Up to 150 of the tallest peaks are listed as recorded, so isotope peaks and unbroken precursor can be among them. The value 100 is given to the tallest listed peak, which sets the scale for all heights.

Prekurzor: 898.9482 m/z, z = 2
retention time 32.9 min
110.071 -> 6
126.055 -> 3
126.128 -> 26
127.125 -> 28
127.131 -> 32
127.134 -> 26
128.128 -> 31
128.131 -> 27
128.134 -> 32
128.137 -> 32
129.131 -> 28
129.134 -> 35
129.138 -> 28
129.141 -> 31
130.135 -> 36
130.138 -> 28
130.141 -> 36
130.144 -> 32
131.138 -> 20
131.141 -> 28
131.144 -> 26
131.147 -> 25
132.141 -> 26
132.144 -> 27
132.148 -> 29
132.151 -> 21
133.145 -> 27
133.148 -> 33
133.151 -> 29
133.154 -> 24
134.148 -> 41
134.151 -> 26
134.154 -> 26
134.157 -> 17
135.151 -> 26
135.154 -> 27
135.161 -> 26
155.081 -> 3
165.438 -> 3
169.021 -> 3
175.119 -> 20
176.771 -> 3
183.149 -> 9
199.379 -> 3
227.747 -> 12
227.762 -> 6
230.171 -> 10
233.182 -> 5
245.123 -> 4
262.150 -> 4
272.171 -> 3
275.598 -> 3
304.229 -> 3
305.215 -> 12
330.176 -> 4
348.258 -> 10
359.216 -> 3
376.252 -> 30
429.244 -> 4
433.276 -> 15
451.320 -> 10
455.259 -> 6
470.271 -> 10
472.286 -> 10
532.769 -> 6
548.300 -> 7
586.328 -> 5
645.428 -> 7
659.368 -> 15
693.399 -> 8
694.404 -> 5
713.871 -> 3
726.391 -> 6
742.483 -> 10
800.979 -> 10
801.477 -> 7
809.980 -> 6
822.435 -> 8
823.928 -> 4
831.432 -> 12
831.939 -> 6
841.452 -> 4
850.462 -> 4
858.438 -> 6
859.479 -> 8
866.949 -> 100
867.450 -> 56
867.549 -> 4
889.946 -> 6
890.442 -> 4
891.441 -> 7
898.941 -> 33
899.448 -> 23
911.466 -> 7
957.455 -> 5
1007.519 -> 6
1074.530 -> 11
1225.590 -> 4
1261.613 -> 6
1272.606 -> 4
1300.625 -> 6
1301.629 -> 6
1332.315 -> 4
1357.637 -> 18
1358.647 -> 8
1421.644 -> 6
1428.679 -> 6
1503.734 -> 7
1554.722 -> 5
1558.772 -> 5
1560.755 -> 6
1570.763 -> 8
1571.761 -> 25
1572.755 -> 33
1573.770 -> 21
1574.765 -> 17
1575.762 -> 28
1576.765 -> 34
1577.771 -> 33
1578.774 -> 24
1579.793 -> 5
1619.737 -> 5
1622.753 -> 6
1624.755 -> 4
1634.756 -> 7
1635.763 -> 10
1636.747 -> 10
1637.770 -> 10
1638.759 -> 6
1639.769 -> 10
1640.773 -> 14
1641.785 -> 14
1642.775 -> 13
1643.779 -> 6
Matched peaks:
y1 175.119
y2 262.150
y4 472.286
y5 586.328
y13 1421.644
b1 376.252
b2 433.276
b4 659.368
b5 822.435
b7 1007.519
b13 1622.753
y2-NH3 245.123
y4-NH3 455.259
y7-CH4SO 726.391
y9-CH4SO 911.466
y9-H2O 957.455
y10-CH4SO 1074.530
y12-CH4SO 1300.625
b10-CH4SO 1261.613
b13-CH4SO 1558.772
a1 348.258
parent-CH4SO^2+ 866.949
parent-H2O^2+ 889.946
whole tag 305.215
reporter 126.128
reporter 127.125
reporter 127.131
reporter 127.134
reporter 128.128
reporter 128.131
reporter 128.134
reporter 128.137
reporter 129.131
reporter 129.134
reporter 129.138
reporter 129.141
reporter 130.135
reporter 130.138
reporter 130.141
reporter 130.144
reporter 131.138
reporter 131.141
reporter 131.144
reporter 131.147
reporter 132.141
reporter 132.144
reporter 132.148
reporter 132.151
reporter 133.145
reporter 133.148
reporter 133.151
reporter 133.154
reporter 134.148
reporter 134.151
reporter 134.154
reporter 134.157
reporter 135.151
reporter 135.154
reporter 135.161
parent-CH4SO^2+ 13C 867.450
parent-H2O^2+ 13C 890.442
y12-CH4SO 13C 1301.629
Suggested sequence: (+304.21)-AGPEYGQGM(+15.99)NPISR
Probability: 99%
Modifications: a TMTpro tag on the N-terminus and oxidation on M9; Elemental formula: C70[13C]7H122N20[15N]2O25S; Mass error: -1.6 ppm; Share of listed intensity explained: 67%; Protein: Double-stranded RNA-binding protein Staufen homolog 2 (STAU2, Q9NUL3); Position in protein: 298-311; Species: Homo sapiens; Precursor neutral mass: 1795.882 Da

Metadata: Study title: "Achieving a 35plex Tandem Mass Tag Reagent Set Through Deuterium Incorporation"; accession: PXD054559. Species sampled: Homo sapiens. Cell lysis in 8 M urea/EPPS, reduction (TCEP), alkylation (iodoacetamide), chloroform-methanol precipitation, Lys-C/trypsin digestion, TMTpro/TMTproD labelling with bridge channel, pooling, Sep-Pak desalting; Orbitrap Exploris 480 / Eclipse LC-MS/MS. Recorded for this sample: material: cells. Protease: trypsin. The fragments were produced by HCD.